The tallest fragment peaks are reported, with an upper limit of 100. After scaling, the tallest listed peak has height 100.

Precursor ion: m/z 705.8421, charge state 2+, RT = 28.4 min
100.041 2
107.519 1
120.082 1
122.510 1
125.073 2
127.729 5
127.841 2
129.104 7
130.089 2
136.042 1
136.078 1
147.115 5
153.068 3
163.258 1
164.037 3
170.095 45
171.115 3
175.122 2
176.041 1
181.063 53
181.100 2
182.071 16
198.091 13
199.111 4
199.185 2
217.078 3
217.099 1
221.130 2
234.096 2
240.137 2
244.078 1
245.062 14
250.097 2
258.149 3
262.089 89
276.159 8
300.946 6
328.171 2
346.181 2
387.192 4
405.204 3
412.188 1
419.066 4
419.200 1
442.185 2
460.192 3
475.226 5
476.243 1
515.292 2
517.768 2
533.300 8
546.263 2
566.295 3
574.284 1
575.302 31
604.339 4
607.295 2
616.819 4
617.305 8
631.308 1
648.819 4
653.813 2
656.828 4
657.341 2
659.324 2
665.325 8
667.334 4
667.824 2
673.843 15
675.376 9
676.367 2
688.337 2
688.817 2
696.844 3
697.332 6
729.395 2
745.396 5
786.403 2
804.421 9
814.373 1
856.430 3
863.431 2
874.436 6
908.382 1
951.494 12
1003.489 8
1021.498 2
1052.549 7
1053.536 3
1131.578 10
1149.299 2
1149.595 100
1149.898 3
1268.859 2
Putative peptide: NM(ox)PTFEAAKEEK (firm)
Calculated mass: 1409.6497 Da
Precursor error: +14.1 ppm
Matched intensity: 63%
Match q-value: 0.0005
Peaks accounted for:
| m/z | ion |
|---|---|
| 1149.595 | y10 |
| 262.089 | b2 |
| 575.302 | y10(2+) |
| 673.843 | parent-64(2+) |
| 245.062 | b2-17 |
| 198.091 | b2-64 |
| 951.494 | y8 |
| 1131.578 | y10-18 |
| 675.376 | y6 |
| 804.421 | y7 |
| 276.159 | y2 |
| 617.305 | internal-PTFEAA |
| 533.300 | y4 |
| 129.104 | y1-18 |
| 1052.549 | y9 |
| 697.332 | parent-17(2+) |
| 147.115 | y1 |
| 475.226 | internal-PTFE |
| 648.819 | y11(2+) |
| 199.111 | internal-PT |
| 387.192 | y3-18 |
| 616.819 | y11-64(2+) |
| 604.339 | y5 |
| 171.115 | internal-PT-28 |
| 696.844 | parent-18(2+) |
| 258.149 | y2-18 |
| 566.295 | y10-18(2+) |
| 405.204 | y3 |
| 460.192 | b4 |
| 786.403 | y7-18 |
| 442.185 | b4-18 |
| 546.263 | internal-PTFEA |
| 130.089 | y1-17 |
| 181.100 | internal-PT-18 |
| 346.181 | internal-PTF |
| 328.171 | internal-PTF-18 |
| 515.292 | y4-18 |
| 234.096 | a2 |
| 517.768 | y9-18(2+) |
| 120.082 | immonium F |
| 419.200 | internal-FEAA |
| 244.078 | b2-18 |

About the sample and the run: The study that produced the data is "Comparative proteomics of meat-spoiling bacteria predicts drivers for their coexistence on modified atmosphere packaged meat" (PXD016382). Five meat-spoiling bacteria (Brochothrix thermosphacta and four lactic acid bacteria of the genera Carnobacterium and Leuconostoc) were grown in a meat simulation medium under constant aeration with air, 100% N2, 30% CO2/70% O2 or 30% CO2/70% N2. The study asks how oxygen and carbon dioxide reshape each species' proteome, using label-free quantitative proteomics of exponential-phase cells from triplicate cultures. Conditions of this sample: material: bacterial cells; medium: meat simulation medium; time: exponential growth phase. Digestion protease: trypsin. Instrument and fragmentation method: Q Exactive HF-X, HCD.